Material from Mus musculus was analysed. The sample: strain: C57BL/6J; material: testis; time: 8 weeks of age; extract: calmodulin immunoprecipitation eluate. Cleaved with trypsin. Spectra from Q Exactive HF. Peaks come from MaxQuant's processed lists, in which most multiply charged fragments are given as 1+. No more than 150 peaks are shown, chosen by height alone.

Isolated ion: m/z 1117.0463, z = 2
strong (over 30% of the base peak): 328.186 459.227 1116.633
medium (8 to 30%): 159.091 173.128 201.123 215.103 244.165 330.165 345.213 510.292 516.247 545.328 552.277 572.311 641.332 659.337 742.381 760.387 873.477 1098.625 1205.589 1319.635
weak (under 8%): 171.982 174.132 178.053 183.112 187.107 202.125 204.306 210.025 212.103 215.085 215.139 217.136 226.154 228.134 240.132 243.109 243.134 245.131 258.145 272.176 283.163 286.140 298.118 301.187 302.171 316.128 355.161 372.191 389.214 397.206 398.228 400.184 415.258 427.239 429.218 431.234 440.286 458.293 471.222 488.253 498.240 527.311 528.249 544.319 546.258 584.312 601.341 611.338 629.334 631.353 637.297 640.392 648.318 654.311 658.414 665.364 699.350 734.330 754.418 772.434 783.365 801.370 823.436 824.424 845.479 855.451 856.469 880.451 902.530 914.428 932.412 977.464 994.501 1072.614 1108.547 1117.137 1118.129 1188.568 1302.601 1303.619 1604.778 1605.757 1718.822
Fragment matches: 389.214 -> y3 | 552.277 -> y4 | 665.364 -> y5 | 823.436 -> y7 | 880.451 -> y8 | 994.501 -> y9 | 1108.547 -> y10 | 1205.589 -> y11 | 1319.635 -> y12 | 1604.778 -> y15 | 201.123 -> b2 | 330.165 -> b3 | 516.247 -> b4 | 629.334 -> b5 | 801.370 -> b7 | 258.145 -> y2-NH3 | 372.191 -> y3-NH3 | 977.464 -> y9-NH3 | 546.258 -> y10-NH3^2+ | 1188.568 -> y11-NH3 | 1302.601 -> y12-NH3 | 183.112 -> b2-H2O | 498.240 -> b4-H2O | 783.365 -> b7-H2O | 173.128 -> a2 | 302.171 -> a3 | 488.253 -> a4 | 286.140 -> internal-IGD | 400.184 -> internal-GDIN | 159.091 -> imm W | 174.132 -> a2 iso1 | 202.125 -> b2 iso1
Assignment: SLEWIGDINPNNGGTIYNQK
Probability correct: 0.99
PTMs: none; Molecular formula: C98H149N27O33; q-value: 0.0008; Species: Mus musculus; Observed mass: 2232.078 Da; Order taken from the database: S1-L2, G6-D7, G14-T15, N18-K20